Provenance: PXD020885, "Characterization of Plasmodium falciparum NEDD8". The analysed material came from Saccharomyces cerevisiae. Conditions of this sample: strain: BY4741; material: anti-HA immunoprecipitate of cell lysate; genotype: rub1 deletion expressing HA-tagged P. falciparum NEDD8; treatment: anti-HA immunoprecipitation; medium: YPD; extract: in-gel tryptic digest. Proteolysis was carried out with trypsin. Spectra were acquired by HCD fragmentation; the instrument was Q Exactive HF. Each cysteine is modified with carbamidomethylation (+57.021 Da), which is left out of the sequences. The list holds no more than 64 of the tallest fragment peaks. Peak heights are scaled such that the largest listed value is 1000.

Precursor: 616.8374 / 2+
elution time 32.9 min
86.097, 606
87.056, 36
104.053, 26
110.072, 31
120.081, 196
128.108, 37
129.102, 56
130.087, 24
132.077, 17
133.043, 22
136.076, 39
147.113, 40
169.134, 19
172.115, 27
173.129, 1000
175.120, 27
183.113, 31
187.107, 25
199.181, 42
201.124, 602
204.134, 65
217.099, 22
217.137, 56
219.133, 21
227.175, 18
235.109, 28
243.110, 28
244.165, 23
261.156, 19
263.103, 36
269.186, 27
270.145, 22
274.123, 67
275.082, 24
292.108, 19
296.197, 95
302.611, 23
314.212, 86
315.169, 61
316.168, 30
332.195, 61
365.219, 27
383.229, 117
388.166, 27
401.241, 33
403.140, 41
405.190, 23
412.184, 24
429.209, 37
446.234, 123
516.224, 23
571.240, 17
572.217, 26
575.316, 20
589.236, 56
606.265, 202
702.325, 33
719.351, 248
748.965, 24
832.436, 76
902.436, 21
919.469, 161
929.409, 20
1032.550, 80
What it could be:
  SILSILCNQGK | confident
Error: +0.6 ppm
Explained intensity: 82%
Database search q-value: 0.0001
Protein's organism: Saccharomyces cerevisiae
Ion assignments:
86.097, 606 Imm-L/I
87.056, 36 Imm-N
104.053, 26 unknown
110.072, 31 unknown
120.081, 196 unknown
128.108, 37 unknown
129.102, 56 y1-H2O
130.087, 24 y1-NH3
132.077, 17 unknown
133.043, 22 Imm-C(cam)
136.076, 39 unknown
147.113, 40 y1
169.134, 19 unknown
172.115, 27 unknown
173.129, 1000 a2
175.120, 27 unknown
183.113, 31 b2-H2O
187.107, 25 y2-NH3
199.181, 42 int(IL-CO)
201.124, 602 b2
204.134, 65 y2
217.099, 22 unknown
217.137, 56 unknown
219.133, 21 unknown
227.175, 18 int(IL)
235.109, 28 unknown
243.110, 28 int(NQ)
244.165, 23 unknown
261.156, 19 unknown
263.103, 36 unknown
269.186, 27 unknown
270.145, 22 unknown
274.123, 67 int(LC)
275.082, 24 int(CN)
292.108, 19 unknown
296.197, 95 b3-H2O
302.611, 23 unknown
314.212, 86 b3
315.169, 61 y3-NH3
316.168, 30 unknown
332.195, 61 y3
365.219, 27 unknown
383.229, 117 b4-H2O
388.166, 27 int(LCN)
401.241, 33 b4
403.140, 41 int(CNQ)
405.190, 23 unknown
412.184, 24 unknown
429.209, 37 y4-NH3
446.234, 123 y4
516.224, 23 int(LCNQ)
571.240, 17 unknown
572.217, 26 unknown
575.316, 20 unknown
589.236, 56 y5-NH3
606.265, 202 y5
702.325, 33 y6-NH3
719.351, 248 y6
748.965, 24 unknown
832.436, 76 y7
902.436, 21 y8-NH3
919.469, 161 y8
929.409, 20 unknown
1032.550, 80 y9